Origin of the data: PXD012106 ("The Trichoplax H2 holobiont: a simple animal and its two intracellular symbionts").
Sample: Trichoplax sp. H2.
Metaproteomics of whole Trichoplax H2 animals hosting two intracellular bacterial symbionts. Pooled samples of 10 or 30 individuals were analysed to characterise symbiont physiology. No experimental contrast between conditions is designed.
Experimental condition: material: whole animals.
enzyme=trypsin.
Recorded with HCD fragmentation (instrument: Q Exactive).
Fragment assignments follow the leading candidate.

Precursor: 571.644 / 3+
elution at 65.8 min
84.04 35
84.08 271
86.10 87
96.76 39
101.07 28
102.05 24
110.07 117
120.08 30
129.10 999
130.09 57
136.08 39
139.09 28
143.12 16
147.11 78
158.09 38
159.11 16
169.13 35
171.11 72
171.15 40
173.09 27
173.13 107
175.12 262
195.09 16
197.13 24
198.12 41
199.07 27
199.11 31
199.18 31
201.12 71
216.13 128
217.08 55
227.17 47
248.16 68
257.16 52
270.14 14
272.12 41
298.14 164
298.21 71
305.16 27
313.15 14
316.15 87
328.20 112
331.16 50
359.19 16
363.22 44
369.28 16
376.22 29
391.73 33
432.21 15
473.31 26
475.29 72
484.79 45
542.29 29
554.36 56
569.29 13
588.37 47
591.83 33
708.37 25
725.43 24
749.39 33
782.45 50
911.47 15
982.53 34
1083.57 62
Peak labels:
84.04 → imm E-H2O
84.08 → imm K-NH3
86.10 → imm L/I
101.07 → imm Q
102.05 → imm E
110.07 → imm H
129.10 → y1-H2O+
130.09 → y1-NH3+
147.11 → y1+
198.12 → b2-H2O+
199.11 → b2-NH3+
216.13 → b2+
248.16 → y2+
298.14 → internal DTV-H2O
313.15 → b3-H2O+
316.15 → internal DTV
331.16 → b3+
359.19 → y3-NH3+
363.22 → y6++
376.22 → y3+
391.73 → y7++
432.21 → b4+
475.29 → y4+
542.29 → y10++
588.37 → y5+
591.83 → y11++
725.43 → y6+
749.39 → y14++
782.45 → y7+
982.53 → y9+
1083.57 → y10+
Interpretation: SKDTVVTAEGHIVQTK
ID confidence: very strong
Other contenders: none close
Modifications: none
Elemental formula: C73H125N21O26
Intensity explained: 65%
Bond coverage: 13 of 15
Protein match: Death domain-containing protein (TRIADDRAFT_24276, B3RVS2)
Order not shown by the fragments: S1-K2, A8-E9